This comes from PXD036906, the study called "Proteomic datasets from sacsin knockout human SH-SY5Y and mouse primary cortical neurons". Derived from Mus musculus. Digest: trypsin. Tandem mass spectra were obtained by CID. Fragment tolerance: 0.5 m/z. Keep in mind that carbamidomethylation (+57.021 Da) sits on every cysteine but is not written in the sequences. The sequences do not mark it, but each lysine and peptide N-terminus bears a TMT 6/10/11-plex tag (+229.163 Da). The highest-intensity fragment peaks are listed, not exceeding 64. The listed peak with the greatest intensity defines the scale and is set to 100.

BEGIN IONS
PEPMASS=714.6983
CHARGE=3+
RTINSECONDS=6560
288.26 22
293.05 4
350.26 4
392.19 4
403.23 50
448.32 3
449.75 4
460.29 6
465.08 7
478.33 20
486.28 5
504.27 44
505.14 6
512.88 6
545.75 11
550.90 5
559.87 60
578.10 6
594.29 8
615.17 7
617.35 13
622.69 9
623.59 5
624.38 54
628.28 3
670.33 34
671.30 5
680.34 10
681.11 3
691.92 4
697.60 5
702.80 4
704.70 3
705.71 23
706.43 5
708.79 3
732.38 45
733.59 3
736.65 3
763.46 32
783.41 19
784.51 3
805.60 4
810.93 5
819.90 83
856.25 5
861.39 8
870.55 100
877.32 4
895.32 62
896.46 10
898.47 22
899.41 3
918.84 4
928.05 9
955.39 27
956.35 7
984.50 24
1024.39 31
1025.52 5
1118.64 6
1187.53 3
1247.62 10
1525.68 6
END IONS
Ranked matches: {"ETPILDGYEYDITDLR": 0.99}
Chemical formula: C93[13C]4H149N20[15N]O33 | Precursor mass error: -0.0 ppm | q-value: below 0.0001 | Species: Mus musculus | Order taken from the database: E1-T2, P3-I4
Fragment matches: 870.55 is b13++, 819.90 is b12++, 895.32 is y7, 559.87 is b8++, 624.38 is b9++, 403.23 is y3, 732.38 is y6, 504.27 is y4, 670.33 is b4, 763.46 is b11++, 1024.39 is y8, 955.39 is b7, 984.50 is b15++, 705.71 is b10++, 898.47 is b6, 288.26 is y2, 478.33 is b7++, 783.41 is b5, 617.35 is y5, 896.46 is y7 isotope, 680.34 is y11++, 1247.62 is b9, 622.69 is y10++, 928.05 is b14++, 594.29 is y9++, 861.39 is b13-H2O++, 956.35 is b7 isotope, 1118.64 is b8, 512.88 is y8++, 505.14 is y4 isotope, 460.29 is b2, 1525.68 is b11, 550.90 is b8-H2O++, 810.93 is b12-H2O++, 1025.52 is y8 isotope, 486.28 is y4-H2O, 877.32 is y7-H2O, 899.41 is b6 isotope, 448.32 is y7++, 1187.53 is y9